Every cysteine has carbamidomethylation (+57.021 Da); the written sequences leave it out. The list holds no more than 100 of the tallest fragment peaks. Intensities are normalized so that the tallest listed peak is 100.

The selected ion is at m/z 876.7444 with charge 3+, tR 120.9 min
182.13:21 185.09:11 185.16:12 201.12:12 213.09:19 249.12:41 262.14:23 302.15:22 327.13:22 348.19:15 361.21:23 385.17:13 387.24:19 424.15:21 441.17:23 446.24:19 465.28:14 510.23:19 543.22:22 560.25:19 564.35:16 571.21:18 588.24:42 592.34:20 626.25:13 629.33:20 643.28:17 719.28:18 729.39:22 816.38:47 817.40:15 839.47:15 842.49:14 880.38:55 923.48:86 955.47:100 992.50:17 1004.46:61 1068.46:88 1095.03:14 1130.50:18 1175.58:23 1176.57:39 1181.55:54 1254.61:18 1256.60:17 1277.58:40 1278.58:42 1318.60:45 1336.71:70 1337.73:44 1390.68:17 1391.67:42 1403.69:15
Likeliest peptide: PDNNFMPGAGPLVHLSTPSADM[+15.9949]STR - 0.90
Chemical formula: C111H174N32O38S2
Mass error: +0.2 ppm
From protein: Methylcrotonoyl-CoA carboxylase subunit alpha, mitochondrial (Mccc1, Q99MR8)
Location: 387-411
Organism: Mus musculus
Observed mass: 2627.211 Da
Assigned peaks:
ion	m/z
a2	185.09
b2	213.09
b3	327.13
b4-NH3	424.15
b4	441.17
y4-CH4SO	446.24
y4	510.23
b5-NH3	571.21
b5	588.24
b6	719.28
y8-CH4SO	816.38
y8	880.38
y19-CH4SO++	923.48
y19++	955.47
y10-CH4SO	1004.46
y10	1068.46
y11	1181.55
y12-CH4SO	1254.61
y12	1318.60

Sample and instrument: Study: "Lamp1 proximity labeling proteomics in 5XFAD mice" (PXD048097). Origin (species): Mus musculus. Proteolysis was carried out with trypsin. The spectra come from Q Exactive, and fragmentation was by HCD.